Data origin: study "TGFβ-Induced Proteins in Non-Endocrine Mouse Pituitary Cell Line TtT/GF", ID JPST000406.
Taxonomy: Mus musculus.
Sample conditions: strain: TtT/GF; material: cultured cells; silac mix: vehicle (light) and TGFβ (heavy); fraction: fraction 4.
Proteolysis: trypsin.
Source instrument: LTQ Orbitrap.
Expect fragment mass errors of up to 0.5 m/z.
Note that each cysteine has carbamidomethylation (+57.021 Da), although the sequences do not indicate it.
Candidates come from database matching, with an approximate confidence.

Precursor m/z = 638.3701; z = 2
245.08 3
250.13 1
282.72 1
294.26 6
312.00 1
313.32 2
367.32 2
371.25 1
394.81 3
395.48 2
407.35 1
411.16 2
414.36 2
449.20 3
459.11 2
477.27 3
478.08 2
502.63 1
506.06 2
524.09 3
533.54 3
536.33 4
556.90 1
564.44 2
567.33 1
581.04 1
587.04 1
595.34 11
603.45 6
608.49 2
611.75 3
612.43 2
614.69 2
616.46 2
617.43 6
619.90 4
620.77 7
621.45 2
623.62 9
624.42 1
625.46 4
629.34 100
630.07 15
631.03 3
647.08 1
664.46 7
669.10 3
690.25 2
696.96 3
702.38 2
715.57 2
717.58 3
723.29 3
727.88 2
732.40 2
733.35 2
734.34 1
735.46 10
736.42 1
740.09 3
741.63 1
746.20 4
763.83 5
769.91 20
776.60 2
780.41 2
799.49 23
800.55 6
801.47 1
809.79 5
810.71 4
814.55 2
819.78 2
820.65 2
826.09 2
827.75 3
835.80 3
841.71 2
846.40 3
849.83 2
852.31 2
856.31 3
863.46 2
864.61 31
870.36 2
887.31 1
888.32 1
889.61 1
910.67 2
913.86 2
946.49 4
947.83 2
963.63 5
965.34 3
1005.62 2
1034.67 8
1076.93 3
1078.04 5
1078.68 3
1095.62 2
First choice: QIAVEAQEILR(+6), 99%
Mods: a heavy SILAC label on R11; Molecular formula: C49[13C]6H96N16O18; Error: -2.6 ppm; Explained intensity: 41%; Cleavages seen: 7 of 10; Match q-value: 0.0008; Precursor neutral mass: 1274.726 Da
Peak annotations: 294.26 [y2]; 313.32 [b3]; 536.33 [y4]; 595.34 [b6-NH3]; 612.43 [b6]; 629.34 [prec-H2O^2+]; 664.46 [y5]; 735.46 [y6]; 736.42 [y6 isotope]; 864.61 [y7]; 963.63 [y8]; 1034.67 [y9]; 1078.68 [b10-NH3]